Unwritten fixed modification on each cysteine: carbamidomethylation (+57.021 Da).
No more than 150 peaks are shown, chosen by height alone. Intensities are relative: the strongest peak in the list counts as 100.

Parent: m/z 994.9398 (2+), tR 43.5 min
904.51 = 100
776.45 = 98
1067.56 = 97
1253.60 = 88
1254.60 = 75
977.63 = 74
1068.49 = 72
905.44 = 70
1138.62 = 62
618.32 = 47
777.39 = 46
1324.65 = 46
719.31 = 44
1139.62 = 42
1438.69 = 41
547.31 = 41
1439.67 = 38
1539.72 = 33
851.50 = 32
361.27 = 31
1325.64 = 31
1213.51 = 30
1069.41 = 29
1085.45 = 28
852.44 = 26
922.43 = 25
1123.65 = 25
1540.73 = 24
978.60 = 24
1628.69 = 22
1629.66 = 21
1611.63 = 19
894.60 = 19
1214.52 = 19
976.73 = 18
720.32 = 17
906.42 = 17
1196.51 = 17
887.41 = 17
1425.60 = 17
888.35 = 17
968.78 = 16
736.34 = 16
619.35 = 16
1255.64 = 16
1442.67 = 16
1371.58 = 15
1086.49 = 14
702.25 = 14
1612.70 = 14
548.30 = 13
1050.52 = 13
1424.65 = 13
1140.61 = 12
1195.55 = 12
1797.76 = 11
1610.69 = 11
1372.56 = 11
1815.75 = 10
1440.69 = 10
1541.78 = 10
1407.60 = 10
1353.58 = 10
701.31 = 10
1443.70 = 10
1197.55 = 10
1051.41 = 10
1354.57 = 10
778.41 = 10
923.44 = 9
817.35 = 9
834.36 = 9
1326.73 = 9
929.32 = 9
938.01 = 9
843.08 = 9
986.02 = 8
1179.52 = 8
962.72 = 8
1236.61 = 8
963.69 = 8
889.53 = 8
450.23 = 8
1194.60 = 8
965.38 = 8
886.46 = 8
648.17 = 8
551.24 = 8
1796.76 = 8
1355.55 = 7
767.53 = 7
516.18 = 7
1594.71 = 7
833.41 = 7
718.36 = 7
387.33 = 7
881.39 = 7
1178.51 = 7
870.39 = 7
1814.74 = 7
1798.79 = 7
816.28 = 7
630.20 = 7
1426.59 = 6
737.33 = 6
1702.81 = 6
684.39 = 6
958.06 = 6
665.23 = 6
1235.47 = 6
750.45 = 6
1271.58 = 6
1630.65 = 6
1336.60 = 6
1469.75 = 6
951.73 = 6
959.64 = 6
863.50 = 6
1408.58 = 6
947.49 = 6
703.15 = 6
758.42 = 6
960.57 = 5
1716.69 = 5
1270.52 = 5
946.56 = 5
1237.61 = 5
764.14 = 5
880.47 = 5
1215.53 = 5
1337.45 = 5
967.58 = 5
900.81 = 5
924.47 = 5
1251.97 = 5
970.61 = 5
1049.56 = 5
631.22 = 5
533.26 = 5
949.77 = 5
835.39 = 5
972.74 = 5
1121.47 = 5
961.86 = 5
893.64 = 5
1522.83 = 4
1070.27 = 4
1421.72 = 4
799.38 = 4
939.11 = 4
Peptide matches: {"NGDYTNADAYQGTAWSVR": "firm, 99%"}
Molecular formula: C85H121N25O31
Theoretical neutral mass: 1987.8660 Da
Error: -0.5 ppm
Matched intensity: 69%
Bond coverage: 15 of 17
Species: Chlamydomonas reinhardtii
Precursor neutral mass: 1987.865 Da
Order not fixed by the main ion series: G2-D3, S16-V17
Marked peaks: y3 at 361.27 | b4 at 450.23 | b5-H2O at 533.26 | y4 at 547.31 | y4 isotope at 548.30 | b5 at 551.24 | y5 at 618.32 | y5 isotope at 619.35 | b6-NH3 at 648.17 | b6 at 665.23 | b7-H2O at 718.36 | b7-NH3 or y6 at 719.31 | b7 at 736.34 | b7 isotope at 737.33 | y7-H2O at 758.42 | y7 at 776.45 | y7 isotope at 777.39 | b8-H2O at 833.41 | b8-NH3 at 834.36 | b8-NH3 isotope at 835.39 | y8-H2O at 886.46 | y8 at 904.51 | y8 isotope at 905.44 | b9 at 922.43 | b9 isotope at 923.44 | y17 2+ at 938.01 | prec-H2O 2+ at 986.02 | y9-H2O at 1049.56 | y9-NH3 at 1050.52 | y9-NH3 isotope at 1051.41 | y9 at 1067.56 | y9 isotope at 1068.49 | b10 at 1085.45 | b10 isotope at 1086.49 | y10-NH3 at 1121.47 | y10 at 1138.62 | y10 isotope at 1139.62 | b11-H2O at 1195.55 | b11-NH3 at 1196.51 | b11-NH3 isotope at 1197.55 | b11 at 1213.51 | b11 isotope at 1214.52 | y11-NH3 at 1236.61 | y11-NH3 isotope at 1237.61 | y11 at 1253.60 | y11 isotope at 1254.60 | b12 at 1270.52 | y12 at 1324.65 | y12 isotope at 1325.64 | b13-H2O at 1353.58 | b13 at 1371.58 | b13 isotope at 1372.56 | y13-NH3 at 1421.72 | b14-H2O at 1424.65 | b14-NH3 at 1425.60 | b14-NH3 isotope at 1426.59 | y13 at 1438.69 | y13 isotope at 1439.67 | b14 at 1442.67 | b14 isotope at 1443.70 | y14 at 1539.72 | y14 isotope at 1540.73 | b15-H2O at 1610.69 | b15-NH3 at 1611.63 | b15-NH3 isotope at 1612.70 | b15 at 1628.69 | b15 isotope at 1629.66 | y15 at 1702.81 | b17-H2O at 1796.76 | b17-NH3 at 1797.76 | b17-NH3 isotope at 1798.79 | b17 at 1814.74

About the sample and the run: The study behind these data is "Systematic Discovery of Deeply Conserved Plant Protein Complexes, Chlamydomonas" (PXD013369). The sample analysed here came from Chlamydomonas reinhardtii. Sample conditions: run type: fraction series; material: whole cells; fraction: 50. Enzyme: trypsin. The fragmentation method was CID. Low-resolution MS/MS; allow 0.5 m/z on fragment masses.